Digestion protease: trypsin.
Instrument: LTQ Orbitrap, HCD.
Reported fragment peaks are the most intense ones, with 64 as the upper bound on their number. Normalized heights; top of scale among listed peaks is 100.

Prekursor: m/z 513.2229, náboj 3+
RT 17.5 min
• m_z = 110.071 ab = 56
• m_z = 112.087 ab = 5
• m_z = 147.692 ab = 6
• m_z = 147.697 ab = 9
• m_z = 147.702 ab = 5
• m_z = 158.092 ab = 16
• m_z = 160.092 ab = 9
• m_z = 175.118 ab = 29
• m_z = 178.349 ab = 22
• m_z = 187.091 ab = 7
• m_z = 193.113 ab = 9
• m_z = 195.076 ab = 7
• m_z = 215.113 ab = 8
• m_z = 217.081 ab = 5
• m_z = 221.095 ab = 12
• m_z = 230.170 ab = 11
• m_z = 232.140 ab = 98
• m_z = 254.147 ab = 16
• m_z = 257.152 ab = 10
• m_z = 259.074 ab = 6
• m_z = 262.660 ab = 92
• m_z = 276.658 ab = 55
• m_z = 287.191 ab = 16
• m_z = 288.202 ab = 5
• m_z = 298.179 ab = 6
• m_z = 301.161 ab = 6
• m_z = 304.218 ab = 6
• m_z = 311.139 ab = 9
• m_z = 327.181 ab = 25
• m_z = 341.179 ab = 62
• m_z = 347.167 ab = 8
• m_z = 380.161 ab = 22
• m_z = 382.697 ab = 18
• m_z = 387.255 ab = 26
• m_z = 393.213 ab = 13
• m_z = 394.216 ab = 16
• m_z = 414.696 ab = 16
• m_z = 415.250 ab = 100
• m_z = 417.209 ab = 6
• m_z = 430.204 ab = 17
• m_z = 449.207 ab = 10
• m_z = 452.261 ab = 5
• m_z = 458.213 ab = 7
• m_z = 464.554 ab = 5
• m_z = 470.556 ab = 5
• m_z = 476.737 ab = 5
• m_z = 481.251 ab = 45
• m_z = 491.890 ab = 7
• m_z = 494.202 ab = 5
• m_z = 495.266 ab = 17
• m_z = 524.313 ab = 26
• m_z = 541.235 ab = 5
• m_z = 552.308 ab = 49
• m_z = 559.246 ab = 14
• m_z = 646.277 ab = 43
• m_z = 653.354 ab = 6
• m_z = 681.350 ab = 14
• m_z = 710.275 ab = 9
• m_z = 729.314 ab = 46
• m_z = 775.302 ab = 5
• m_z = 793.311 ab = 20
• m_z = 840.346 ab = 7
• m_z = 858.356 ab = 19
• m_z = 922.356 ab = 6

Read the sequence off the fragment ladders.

Precursor record: m/z 513.2229 | charge 3+ | neutral mass 1536.647 Da.

y ladder, read from the C-terminal end, beginning with water plus a proton (19.018):
y1 175.118: +156.100 = R
y2 232.140: +57.022 = G
y3 347.167: +115.027 = D
y4 494.202: +147.035 = M(+15.99)
y6 710.275: +216.073 = possibly D + T, or E + S
MH+ minus the last y ion: 827.38 = a gap, not read here

The b series goes from the N-terminus, and its starting value is a proton (1.007):
b1 287.191: +286.184 = G with the terminal +229.16
b2 415.250: +128.059 = Q
b3 552.308: +137.058 = H
b4 681.350: +129.042 = E

b 681.350 plus y 710.275 differs from the neutral mass plus two protons by 147.04 = M(+15.99)

Partial sequence: (+229.16)-GQHEM(+15.99)<216.073>M(+15.99)DGR.

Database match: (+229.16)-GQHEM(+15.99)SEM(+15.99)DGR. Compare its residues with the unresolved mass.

SE accounts for the 216.073 gap (calc. 216.075).
Calculated mass 1536.650 Da; observed 1536.647 Da.

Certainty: 0.99
Fragment ions:
- y1, 175.118
- y2, 232.140
- y3, 347.167
- y4, 494.202
- y6, 710.275
- b1, 287.191
- b2, 415.250
- b3, 552.308
- b3^2, 276.658
- b4, 681.350
- b4^2, 341.179
- b5^2, 414.696
- b6^2, 458.213
- y1-NH3, 158.092
- y2-NH3, 215.113
- y4-CH4SO, 430.204
- y5-CH4SO, 559.246
- y6-CH4SO, 646.277
- y7-CH4SO, 793.311
- y8-CH4SO, 922.356
- b6-H2O^2, 449.207
- a2, 387.255
- a3, 524.313
- a4, 653.354
- parent-CH4SO^3, 491.890
- int(SE), 217.081
- immonium H, 110.071
- immonium R-NH3, 112.087
- tag ion, 230.170